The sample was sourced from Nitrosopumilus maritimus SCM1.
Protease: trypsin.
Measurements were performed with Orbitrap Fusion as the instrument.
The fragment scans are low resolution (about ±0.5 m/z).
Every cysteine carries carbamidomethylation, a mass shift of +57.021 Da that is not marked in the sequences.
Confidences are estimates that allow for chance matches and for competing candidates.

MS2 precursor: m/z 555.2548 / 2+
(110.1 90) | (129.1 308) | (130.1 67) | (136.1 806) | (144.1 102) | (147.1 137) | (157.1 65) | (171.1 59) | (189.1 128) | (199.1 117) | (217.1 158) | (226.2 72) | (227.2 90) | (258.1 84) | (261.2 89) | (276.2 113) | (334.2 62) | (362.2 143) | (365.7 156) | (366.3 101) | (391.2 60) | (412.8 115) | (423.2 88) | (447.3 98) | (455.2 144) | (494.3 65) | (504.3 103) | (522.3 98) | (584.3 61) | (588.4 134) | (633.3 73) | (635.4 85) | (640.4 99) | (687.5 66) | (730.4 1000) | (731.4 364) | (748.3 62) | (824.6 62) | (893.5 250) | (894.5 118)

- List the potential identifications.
  DTYPELDEK (confidence 99%)

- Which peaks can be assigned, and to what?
  129.1: y1-H2O, 136.1: Y immonium, 147.1: y1, 189.1: a2, 199.1: b2-H2O, 217.1: b2, 258.1: y2-H2O, 276.2: y2, 362.2: b3-H2O, 365.7: y6 2+, 391.2: y3, 447.3: y7 2+, 504.3: y4, 633.3: y5, 730.4: y6, 731.4: y6 isotope, 893.5: y7, 894.5: y7 isotope

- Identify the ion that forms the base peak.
  m/z 730.4 is due to y6, that is, the last 6 residues (PELDEK), charge 1+.